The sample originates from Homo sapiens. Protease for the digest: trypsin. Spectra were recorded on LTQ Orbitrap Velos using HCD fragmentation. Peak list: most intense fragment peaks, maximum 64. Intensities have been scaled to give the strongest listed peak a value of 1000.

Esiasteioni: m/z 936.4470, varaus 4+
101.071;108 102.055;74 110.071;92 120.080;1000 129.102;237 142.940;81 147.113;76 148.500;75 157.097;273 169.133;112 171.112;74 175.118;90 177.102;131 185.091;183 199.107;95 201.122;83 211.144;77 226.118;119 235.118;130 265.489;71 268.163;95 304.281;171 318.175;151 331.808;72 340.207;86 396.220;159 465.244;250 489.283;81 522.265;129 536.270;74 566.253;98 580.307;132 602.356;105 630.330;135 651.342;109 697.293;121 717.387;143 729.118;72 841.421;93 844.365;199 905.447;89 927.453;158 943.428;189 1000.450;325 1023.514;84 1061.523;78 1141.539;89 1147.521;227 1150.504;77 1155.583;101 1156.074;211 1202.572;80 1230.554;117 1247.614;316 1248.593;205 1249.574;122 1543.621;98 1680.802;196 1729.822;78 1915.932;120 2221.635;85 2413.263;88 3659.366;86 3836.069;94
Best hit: TPTHEMFVGFTPSPVAQPHPSAGLNVDFESVFGNK via the M+1 peak (leaning); TPTHEMFVGFTPSPVAQPHPSAGLN(+0.98)VDFESVFGNK (doubtful)
The 1 Da shift has two readings: isotope or deamidation.
Protein match: Phosphatidylinositol-binding clathrin assembly protein (PICALM, Q13492)
Protein positions: 462-496
Fragment assignments, taking the likeliest candidate: 101.071 (immonium Q); 102.055 (immonium E); 110.071 (immonium H); 120.080 (immonium F); 129.102 (y1-H2O); 147.113 (y1); 157.097 (VG internal); 171.112 (a2); 185.091 (PS internal); 199.107 (b2); 226.118 (QP internal); 235.118 (PH internal); 268.163 (PVA internal); 318.175 (y3); 396.220 (PVAQ internal); 465.244 (y4); 566.253 (b5); 580.307 (PSPVAQ internal); 630.330 (PVAQPH internal); 651.342 (y6); 697.293 (b6); 844.365 (b7); 927.453 (y8); 943.428 (b8); 1000.450 (b9); 1141.539 (y10); 1147.521 (b10); 1155.583 (y22++); 1156.074 (y22++ M+1); 1230.554 (b11-H2O); 1247.614 (y24++); 1680.802 (y16)